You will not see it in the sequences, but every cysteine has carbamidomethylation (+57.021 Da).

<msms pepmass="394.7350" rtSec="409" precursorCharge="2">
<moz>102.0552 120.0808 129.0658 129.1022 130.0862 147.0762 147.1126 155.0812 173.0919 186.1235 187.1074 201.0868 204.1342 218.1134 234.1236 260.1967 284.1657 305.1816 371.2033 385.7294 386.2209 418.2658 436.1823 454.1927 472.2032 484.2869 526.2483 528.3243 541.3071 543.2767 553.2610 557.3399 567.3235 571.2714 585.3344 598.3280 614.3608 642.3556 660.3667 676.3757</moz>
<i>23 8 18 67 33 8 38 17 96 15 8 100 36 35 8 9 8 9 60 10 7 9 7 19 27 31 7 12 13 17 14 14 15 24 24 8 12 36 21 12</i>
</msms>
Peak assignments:
m/z 129.1022: y1-H2O
m/z 371.2033: b3
m/z 147.1126: y1
m/z 642.3556: b6
m/z 204.1342: y2
m/z 130.0862: y1-NH3
m/z 484.2869: b4
m/z 585.3344: b5
m/z 186.1235: y2-H2O
m/z 567.3235: b5-H2O
m/z 557.3399: a5
m/z 614.3608: a6
m/z 385.7294: p-H2O^2
m/z 418.2658: y4
m/z 305.1816: y3
m/z 284.1657: b5-H2O^2
m/z 187.1074: y2-NH3
m/z 386.2209: p-NH3^2
Candidates: {"RVDLTGK": 0.99}
Modified residues: none
Formula: C33H61N11O11
Theoretical neutral mass: 787.4552 Da
Error: +0.3 ppm
Backbone bonds with an ion: 4 of 6
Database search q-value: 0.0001
Taxon: Homo sapiens
Order taken from the database: R1-D3

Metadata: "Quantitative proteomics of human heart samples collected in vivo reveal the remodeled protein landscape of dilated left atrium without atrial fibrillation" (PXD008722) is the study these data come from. Sample origin: Homo sapiens. Proteolysis: trypsin. Precursors were fragmented using HCD; instrument: Q Exactive.